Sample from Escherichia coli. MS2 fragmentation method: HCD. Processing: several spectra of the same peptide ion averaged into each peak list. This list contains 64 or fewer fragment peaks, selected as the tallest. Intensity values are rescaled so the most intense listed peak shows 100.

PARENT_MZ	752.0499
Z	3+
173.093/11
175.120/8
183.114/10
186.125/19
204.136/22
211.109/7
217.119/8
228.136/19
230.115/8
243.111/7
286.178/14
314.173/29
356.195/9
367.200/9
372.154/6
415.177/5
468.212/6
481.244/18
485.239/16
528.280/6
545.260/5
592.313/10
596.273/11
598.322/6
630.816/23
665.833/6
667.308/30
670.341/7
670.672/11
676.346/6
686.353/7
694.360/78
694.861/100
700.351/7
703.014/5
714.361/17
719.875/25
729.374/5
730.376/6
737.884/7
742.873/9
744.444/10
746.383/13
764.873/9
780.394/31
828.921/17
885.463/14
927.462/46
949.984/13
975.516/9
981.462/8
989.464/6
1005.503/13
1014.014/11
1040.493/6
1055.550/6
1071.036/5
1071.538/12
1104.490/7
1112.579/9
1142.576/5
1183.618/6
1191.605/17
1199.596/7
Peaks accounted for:
y2+: 204.136
y3+: 367.200
y4+: 481.244
y5+: 596.273
y6+: 667.308
y7+: 780.394
y8+: 927.462
y9+: 1055.550
y9++: 528.280
y10+: 1112.579
y11+: 1183.618
y11++: 592.313
y13++: 700.351
y14++: 764.873
y15++: 828.921
y16++: 885.463
y17++: 949.984
y18++: 1014.014
y18+++: 676.346
y19++: 1071.036
y19+++: 714.361
b2+: 228.136
b3+: 356.195
b4+: 485.239
b5+: 598.322
b9+: 1071.538
b10+: 1142.576
b11+: 1199.596
b13++: 737.884
y2-H2O+: 186.125
y18-NH3++: 1005.503
b2-NH3+: 211.109
b4-NH3+: 468.212
b13-NH3++: 729.374
precursor-NH3+++: 746.383
int(NQ): 243.111
int(NQE): 372.154
Sequence: LNQEIKESEAGKFLADNYGK (99%)
Modifications: none; Molecular formula: C99H156N26O34; Matched intensity: 51%; From protein: Ribonuclease I (rna, P21338); Position in protein: 174-193; Residues whose order the peaks leave open: S8-E9, G19-K20